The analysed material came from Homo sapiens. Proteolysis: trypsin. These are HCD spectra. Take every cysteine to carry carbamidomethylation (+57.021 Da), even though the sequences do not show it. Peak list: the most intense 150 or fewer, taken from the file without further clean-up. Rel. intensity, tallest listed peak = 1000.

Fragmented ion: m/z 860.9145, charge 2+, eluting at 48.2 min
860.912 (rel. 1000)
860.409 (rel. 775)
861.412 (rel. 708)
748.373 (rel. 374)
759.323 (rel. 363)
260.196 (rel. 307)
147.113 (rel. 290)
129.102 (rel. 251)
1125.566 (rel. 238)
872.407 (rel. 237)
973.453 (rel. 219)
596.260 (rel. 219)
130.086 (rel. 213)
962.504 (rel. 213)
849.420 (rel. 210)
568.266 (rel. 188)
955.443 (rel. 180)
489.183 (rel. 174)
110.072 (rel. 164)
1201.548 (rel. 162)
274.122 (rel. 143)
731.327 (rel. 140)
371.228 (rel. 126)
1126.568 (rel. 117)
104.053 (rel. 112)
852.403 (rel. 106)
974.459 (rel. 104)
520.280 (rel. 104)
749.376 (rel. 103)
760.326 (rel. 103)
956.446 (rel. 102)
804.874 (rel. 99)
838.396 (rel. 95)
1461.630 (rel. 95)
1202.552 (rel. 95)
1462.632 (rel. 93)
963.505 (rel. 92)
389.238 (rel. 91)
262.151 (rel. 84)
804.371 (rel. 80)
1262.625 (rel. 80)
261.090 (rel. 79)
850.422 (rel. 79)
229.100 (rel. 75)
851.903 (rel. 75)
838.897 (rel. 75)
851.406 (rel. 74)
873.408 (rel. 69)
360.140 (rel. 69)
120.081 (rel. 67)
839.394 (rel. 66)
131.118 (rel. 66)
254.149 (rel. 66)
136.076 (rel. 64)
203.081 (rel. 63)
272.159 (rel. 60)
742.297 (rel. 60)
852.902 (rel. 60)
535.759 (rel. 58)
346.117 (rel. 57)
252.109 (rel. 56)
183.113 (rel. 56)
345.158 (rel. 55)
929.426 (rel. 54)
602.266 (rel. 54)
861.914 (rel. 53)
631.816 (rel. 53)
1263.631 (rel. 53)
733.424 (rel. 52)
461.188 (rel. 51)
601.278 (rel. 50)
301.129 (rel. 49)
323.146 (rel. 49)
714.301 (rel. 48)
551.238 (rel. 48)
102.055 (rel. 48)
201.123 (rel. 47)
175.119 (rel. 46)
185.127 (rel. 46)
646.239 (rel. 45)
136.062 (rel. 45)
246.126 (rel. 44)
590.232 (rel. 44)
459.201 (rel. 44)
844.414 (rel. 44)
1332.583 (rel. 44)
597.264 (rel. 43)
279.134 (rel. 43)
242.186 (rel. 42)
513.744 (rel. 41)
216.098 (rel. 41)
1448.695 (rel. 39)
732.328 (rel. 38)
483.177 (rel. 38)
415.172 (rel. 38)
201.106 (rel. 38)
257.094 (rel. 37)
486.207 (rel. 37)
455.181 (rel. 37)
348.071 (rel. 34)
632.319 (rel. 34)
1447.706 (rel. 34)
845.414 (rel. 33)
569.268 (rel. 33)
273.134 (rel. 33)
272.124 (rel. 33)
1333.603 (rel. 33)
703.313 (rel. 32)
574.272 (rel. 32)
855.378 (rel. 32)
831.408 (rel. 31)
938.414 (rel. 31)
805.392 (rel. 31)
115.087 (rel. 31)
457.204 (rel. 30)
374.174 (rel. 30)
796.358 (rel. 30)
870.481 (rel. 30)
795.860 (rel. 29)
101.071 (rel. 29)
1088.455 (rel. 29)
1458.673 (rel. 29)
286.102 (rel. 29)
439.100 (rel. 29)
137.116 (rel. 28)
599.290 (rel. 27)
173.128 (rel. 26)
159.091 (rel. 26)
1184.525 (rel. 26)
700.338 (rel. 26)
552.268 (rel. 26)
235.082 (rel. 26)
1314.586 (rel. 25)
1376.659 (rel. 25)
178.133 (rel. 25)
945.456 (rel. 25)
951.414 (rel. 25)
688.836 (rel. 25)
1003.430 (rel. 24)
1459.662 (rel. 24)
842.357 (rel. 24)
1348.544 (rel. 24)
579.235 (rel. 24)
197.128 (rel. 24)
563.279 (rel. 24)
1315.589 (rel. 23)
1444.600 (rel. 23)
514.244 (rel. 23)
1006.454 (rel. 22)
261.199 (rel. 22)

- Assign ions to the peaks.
  - 147.113: y1 +K
- 260.196: y2 +L
- 389.238: y3 +E
- 520.280: y4 +M
- 748.373: y6 +PM
- 849.420: y7 +T
- 962.504: y8 +I
- 1125.566: y9 +Y
- 1262.625: y10 +H
- 631.816: y10(2+)
- 1376.659: y11 +N
- 688.836: y11(2+)
- 1447.706: y12 +A
- 804.371: y13(2+) +C
- 274.122: b2 +IC
- 345.158: b3 +A
- 459.201: b4 +N
- 596.260: b5 +H
- 759.323: b6 +Y
- 872.407: b7 +I
- 973.453: b8 +T
- 535.759: b9(2+) +P
- 1201.548: b10 +M
- 601.278: b10(2+)
- 1332.583: b11 +M
- 1461.630: b12 +E
- 129.102: y1-18
- 130.086: y1-17
- 242.186: y2-18
- 371.228: y3-18
- 831.408: y7-18
- 795.860: y13-17(2+)
- 579.235: b5-17
- 742.297: b6-17
- 855.378: b7-17
- 955.443: b8-18
- 1184.525: b10-17
- 1314.586: b11-18
- 1444.600: b12-17
- 246.126: a2
- 568.266: a5
- 731.327: a6
- 844.414: a7
- 945.456: a8
- 852.403: precursor-17(2+)
- 860.912: precursor(2+)
- 201.106: int PM-28
- 229.100: int PM
- 252.109: int NH
- 261.090: int ME
- 273.134: int HY-28
- 301.129: int HY
- 323.146: int ANH
- 346.117: int CAN
- 360.140: int PMM
- 374.174: int MEL
- 415.172: int NHY
- 461.188: int TPMM
- 483.177: int CANH
- 486.207: int ANHY
- 489.183: int PMME
- 602.266: int PMMEL
- 102.055: E immonium
- 104.053: M immonium
- 110.072: H immonium
- 136.076: Y immonium
- 261.199: y2 iso1
- 569.268: a5 iso1
- 597.264: b5 iso1
- 632.319: y10(2+) iso1
- 732.328: a6 iso1
- 749.376: y6 iso1
- 760.326: b6 iso1
- 796.358: y13-17(2+) iso1
- 804.874: y13(2+) iso1
- 845.414: a7 iso1
- 850.422: y7 iso1
- 852.902: precursor-17(2+) iso1
- 861.412: precursor(2+) iso1
- 861.914: precursor(2+) iso2
- 873.408: b7 iso1
- 956.446: b8-18 iso1
- 963.505: y8 iso1
- 974.459: b8 iso1
- 1126.568: y9 iso1
- 1202.552: b10 iso1
- 1263.631: y10 iso1
- 1315.589: b11-18 iso1
- 1462.632: b12 iso1

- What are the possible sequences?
  * ICANHYITPMMELK: firm, 99%

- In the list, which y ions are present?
  y1, y2, y3, y4, y6, y7, y8, y9, y10, y11, y12 and y13.

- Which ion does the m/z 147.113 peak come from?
  m/z 147.113 is labelled y1, which refers to the last residue (K), charge 1+.

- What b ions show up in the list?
  b2, b3, b4, b5, b6, b7, b8, b9, b10, b11 and b12.